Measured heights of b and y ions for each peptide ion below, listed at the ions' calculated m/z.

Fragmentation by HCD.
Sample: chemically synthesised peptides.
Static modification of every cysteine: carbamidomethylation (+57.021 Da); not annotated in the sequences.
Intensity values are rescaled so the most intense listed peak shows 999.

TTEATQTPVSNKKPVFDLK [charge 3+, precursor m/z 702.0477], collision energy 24
147.113; 130 <y1> / 203.103; 471 <b2> / 260.197; 395 <y2> / 332.145; 125 <b3> / 403.182; 134 <b4>
504.230; 58 <b5> / 686.403; 328 <y12 2+> / 718.413; 81 <y6> / 733.336; 57 <b7> / 736.927; 317 <y13 2+>
800.956; 317 <y14 2+> / 851.480; 567 <y15 2+> / 886.999; 613 <y16 2+> / 922.973; 234 <b17 2+> / 929.457; 124 <b9>
951.520; 999 <y17 2+>

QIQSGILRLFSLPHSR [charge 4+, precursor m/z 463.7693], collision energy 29
175.119; 45 <y1> / 200.109; 41 <y3 2+> / 242.150; 105 <b2> / 248.635; 738 <y4 2+> / 262.151; 77 <y2>
305.177; 55 <y5 2+> / 348.693; 30 <y6 2+> / 371.549; 32 <y9 3+> / 399.210; 275 <y3> / 409.244; 158 <y10 3+>
465.945; 200 <y12 3+> / 494.956; 478 <y13 3+> / 496.263; 999 <y4> / 537.642; 94 <y14 3+> / 609.347; 33 <y5>
613.362; 604 <y10 2+> / 669.904; 243 <y11 2+> / 696.379; 92 <y6> / 698.415; 182 <y12 2+> / 741.931; 230 <y13 2+>
805.960; 27 <y14 2+>

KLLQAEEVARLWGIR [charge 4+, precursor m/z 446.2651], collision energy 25
173.116; 3 <y3 2+> / 175.119; 13 <y1> / 242.168; 58 <b4 2+> / 242.186; 7 <b2> / 266.156; 4 <y4 2+>
277.687; 25 <b5 2+> / 288.203; 5 <y2> / 322.698; 2 <y5 2+> / 324.203; 34 <y8 3+> / 342.208; 32 <b6 2+>
345.224; 68 <y3> / 355.270; 90 <b3> / 367.217; 2 <y9 3+> / 400.748; 38 <y6 2+> / 406.729; 13 <b7 2+>
410.231; 11 <y10 3+> / 433.910; 16 <y11 3+> / 436.267; 368 <y7 2+> / 456.263; 3 <b8 2+> / 476.597; 7 <y12 3+>
483.329; 150 <b4> / 485.801; 509 <y8 2+> / 514.291; 8 <y13 3+> / 531.304; 20 <y4> / 550.322; 999 <y9 2+>
554.366; 201 <b5> / 569.833; 6 <b10 2+> / 614.844; 235 <y10 2+> / 626.375; 8 <b11 2+> / 644.388; 7 <y5>
650.362; 124 <y11 2+> / 683.409; 60 <b6> / 714.391; 2 <y12 2+> / 812.451; 41 <b7>

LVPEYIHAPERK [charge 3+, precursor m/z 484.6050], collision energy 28
147.113; 2 <y1> / 213.160; 129 <b2> / 265.158; 20 <y4 2+> / 300.677; 22 <y5 2+> / 303.214; 13 <y2>
369.206; 24 <y6 2+> / 425.748; 15 <y7 2+> / 507.280; 84 <y8 2+> / 529.309; 128 <y4> / 571.801; 67 <y9 2+>
600.346; 97 <y5> / 602.318; 9 <b5> / 620.328; 999 <y10 2+> / 669.862; 10 <y11 2+> / 737.405; 108 <y6>
850.489; 27 <y7> / 1013.553; 26 <y8> / 1142.595; 4 <y9>

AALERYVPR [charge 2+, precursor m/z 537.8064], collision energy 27
143.081; 157 <b2> / 175.119; 455 <y1> / 256.166; 116 <b3> / 272.172; 696 <y2> / 345.706; 809 <y5 2+>
371.240; 103 <y3> / 385.208; 52 <b4> / 410.227; 49 <y6 2+> / 466.769; 89 <y7 2+> / 502.288; 70 <y8 2+>
534.303; 336 <y4> / 704.373; 98 <b6> / 803.441; 999 <b7> / 900.494; 267 <b8>

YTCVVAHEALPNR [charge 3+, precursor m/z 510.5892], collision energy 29
175.119; 40 <y1> / 193.611; 21 <y3 2+> / 250.153; 4 <y4 2+> / 265.118; 227 <b2> / 289.162; 10 <y2>
350.193; 2 <y6 2+> / 386.215; 281 <y3> / 416.195; 16 <b7 2+> / 418.722; 182 <y7 2+> / 425.149; 28 <b3>
454.241; 151 <y8 2+> / 480.716; 25 <b8 2+> / 499.299; 90 <y4> / 503.775; 266 <y9 2+> / 516.234; 11 <b9 2+>
524.217; 14 <b4> / 553.309; 295 <y10 2+> / 570.336; 174 <y5> / 623.286; 4 <b5> / 633.325; 999 <y11 2+>
683.848; 571 <y12 2+> / 694.323; 4 <b6> / 699.378; 178 <y6> / 836.437; 119 <y7> / 907.474; 110 <y8>
1006.543; 69 <y9> / 1031.462; 13 <b9> / 1105.611; 12 <y10>

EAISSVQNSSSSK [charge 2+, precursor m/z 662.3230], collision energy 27
147.113; 21 <y1> / 201.087; 429 <b2> / 234.145; 31 <y2> / 314.171; 147 <b3> / 321.177; 43 <y3>
369.175; 16 <y7 2+> / 401.203; 47 <b4> / 408.209; 59 <y4> / 418.709; 23 <y8 2+> / 462.225; 21 <y9 2+>
488.235; 22 <b5> / 495.241; 84 <y5> / 505.741; 114 <y10 2+> / 562.283; 176 <y11 2+> / 587.304; 19 <b6>
597.802; 12 <y12 2+> / 609.284; 207 <y6> / 715.362; 12 <b7> / 737.342; 458 <y7> / 829.405; 4 <b8>
836.411; 274 <y8> / 916.437; 3 <b9> / 923.443; 449 <y9> / 1010.475; 999 <y10> / 1123.559; 130 <y11>
1194.596; 4 <y12>

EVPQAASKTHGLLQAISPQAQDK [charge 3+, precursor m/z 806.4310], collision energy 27
147.113; 47 <y1> / 229.118; 233 <b2> / 262.140; 86 <y2> / 326.171; 32 <b3> / 390.198; 58 <y3>
461.235; 49 <y4> / 525.267; 82 <b5> / 525.272; 82 <b10 2+> / 543.283; 56 <y10 2+> / 599.825; 36 <y11 2+>
610.325; 90 <b12 2+> / 666.867; 140 <b13 2+> / 686.347; 503 <y6> / 753.407; 116 <y14 2+> / 766.415; 182 <b15 2+>
773.379; 663 <y7> / 803.931; 67 <y15 2+> / 822.957; 109 <b16 2+> / 866.473; 104 <b17 2+> / 867.979; 46 <y16 2+>
886.463; 536 <y8> / 911.495; 115 <y17 2+> / 947.013; 268 <y18 2+> / 957.500; 429 <y9> / 982.532; 447 <y19 2+>
1046.561; 89 <y20 2+> / 1049.537; 39 <b10> / 1085.559; 337 <y10> / 1095.087; 999 <y21 2+> / 1136.090; 42 <b22 2+>
1198.643; 124 <y11> / 1368.748; 60 <y13>

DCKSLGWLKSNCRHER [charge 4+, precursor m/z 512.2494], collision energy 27
175.119; 325 <y1> / 276.065; 167 <b2> / 362.846; 88 <y8 3+> / 400.540; 203 <y9 3+> / 481.574; 206 <y11 3+>
519.269; 142 <y12 3+> / 543.765; 930 <y8 2+> / 548.279; 784 <y13 3+> / 590.978; 999 <y14 3+> / 600.307; 552 <y9 2+>
624.626; 110 <b15 3+> / 644.321; 168 <y15 3+> / 721.857; 195 <y11 2+> / 821.915; 118 <y13 2+>

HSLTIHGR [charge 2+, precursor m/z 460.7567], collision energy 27
175.119; 161 <y1> / 225.098; 605 <b2> / 232.140; 96 <y2> / 338.182; 95 <b3> / 369.199; 104 <y3>
392.227; 115 <y7 2+> / 482.283; 83 <y4> / 583.331; 374 <y5> / 696.415; 633 <y6> / 783.447; 999 <y7>